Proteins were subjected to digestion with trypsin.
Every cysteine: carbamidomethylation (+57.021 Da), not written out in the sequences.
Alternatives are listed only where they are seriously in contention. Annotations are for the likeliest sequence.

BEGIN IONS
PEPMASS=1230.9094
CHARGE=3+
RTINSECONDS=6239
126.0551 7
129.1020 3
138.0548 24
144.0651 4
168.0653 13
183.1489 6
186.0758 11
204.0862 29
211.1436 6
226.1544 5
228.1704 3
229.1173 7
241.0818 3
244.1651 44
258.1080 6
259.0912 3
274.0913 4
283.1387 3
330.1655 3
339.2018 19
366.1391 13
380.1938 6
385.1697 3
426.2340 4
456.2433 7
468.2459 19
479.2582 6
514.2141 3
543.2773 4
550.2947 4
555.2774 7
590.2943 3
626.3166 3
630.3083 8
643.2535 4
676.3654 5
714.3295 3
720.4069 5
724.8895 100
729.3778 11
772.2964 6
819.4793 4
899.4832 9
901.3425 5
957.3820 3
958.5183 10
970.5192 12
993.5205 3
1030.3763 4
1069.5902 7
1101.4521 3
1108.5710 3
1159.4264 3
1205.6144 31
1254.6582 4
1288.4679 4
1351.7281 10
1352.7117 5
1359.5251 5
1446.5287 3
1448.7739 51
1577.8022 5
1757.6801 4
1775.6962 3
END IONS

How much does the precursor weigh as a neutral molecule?
3689.706 Da, calculated as (m/z − 1.00728) × 3.

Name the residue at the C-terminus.
Lysine [K].

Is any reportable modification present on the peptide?
Negative.

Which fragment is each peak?
y2 (244.1651), y4 (456.2433), y5 (543.2773), y6 (630.3083), y7 (729.3778), y9 (899.4832), y10 (970.5192), y11 (1069.5902), y13 (1254.6582), y14 (1351.7281), y14++ (676.3654), y15 (1448.7739), y15++ (724.8895), y16 (1577.8022), b2 (229.1173), b3 (330.1655), b7 (714.3295), b10 (1101.4521), b16 (1775.6962), y1-H2O (129.1020), y2-H2O (226.1544), y20-NH3++ (993.5205), b16-H2O (1757.6801), internal-PL-CO (183.1489), internal-PL (211.1436), internal-EE-H2O (241.0818), internal-QE (258.1080), internal-EE (259.0912), internal-PGQ (283.1387), internal-PLQ (339.2018), internal-PPGQ (380.1938), internal-ETPG (385.1697), internal-SPLQ (426.2340), internal-PLQE (468.2459), internal-PPGQV (479.2582), internal-PGTEE (514.2141), internal-PPGQVA (550.2947), internal-PGTEEE (643.2535)

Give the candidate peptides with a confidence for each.
* VETPGTEEEEEEEEASPLQEPPGQVAGIVSSPDPK (high, 99%)

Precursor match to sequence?
Expected m/z 1230.9058; deviation +2.9 ppm.

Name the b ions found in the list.
b2, b3, b7, b10 and b16.

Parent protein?
Solute carrier family 52, riboflavin transporter, member 2 (Slc52a2, Q9D8F3), residues 238 to 272.

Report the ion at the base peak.
The identity of the m/z 724.8895 peak is y15++: the last 15 residues (PPGQVAGIVSSPDPK), charge 2+.